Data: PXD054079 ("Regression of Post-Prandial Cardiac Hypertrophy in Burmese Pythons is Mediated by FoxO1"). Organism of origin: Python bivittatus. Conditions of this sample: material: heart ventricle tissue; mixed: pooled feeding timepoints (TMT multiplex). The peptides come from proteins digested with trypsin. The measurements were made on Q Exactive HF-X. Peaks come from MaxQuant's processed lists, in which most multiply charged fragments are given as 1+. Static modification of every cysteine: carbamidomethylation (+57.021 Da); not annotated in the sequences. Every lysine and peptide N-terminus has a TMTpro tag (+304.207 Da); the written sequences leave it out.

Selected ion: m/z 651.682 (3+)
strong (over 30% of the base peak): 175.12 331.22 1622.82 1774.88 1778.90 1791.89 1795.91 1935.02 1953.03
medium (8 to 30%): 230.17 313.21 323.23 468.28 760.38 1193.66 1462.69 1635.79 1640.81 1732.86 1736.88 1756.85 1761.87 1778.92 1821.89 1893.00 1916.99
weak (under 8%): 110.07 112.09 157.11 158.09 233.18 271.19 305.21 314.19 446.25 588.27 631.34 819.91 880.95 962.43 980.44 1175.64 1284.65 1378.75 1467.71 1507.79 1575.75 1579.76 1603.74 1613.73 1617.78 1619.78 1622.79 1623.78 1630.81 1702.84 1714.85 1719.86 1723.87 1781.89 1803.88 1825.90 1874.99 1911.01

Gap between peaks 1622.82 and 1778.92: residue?
They sit 156.10 apart, and that matches arginine (R) (residue mass 156.10).

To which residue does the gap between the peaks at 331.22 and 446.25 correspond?
They sit 115.03 apart, and that matches aspartate (D) (residue mass 115.03).

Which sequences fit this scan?
YYEGKEEDRR (prob. 99%)

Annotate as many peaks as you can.
1953.03 → precursor
175.12 → y1
1622.82 → b8
331.22 → y2
760.38 → b3
313.21 → y2-H2O
468.28 → b1
1193.66 → y7
1778.92 → b9
314.19 → y2-NH3
1378.75 → b6
1507.79 → b7
157.11 → y1-H2O
112.09 → Imm-R-NH3
1175.64 → y7-H2O
305.21 → intact tag
446.25 → y3
158.09 → y1-NH3
631.34 → b2

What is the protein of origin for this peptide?
Cytochrome c oxidase assembly factor 5 (LOC103059659, A0A9F2NIR8), residues 4 to 13.

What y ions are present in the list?
y1, y2, y3 and y7.

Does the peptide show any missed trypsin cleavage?
2, after K5 and R9.

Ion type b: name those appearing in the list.
b1, b2, b3, b6, b7, b8 and b9.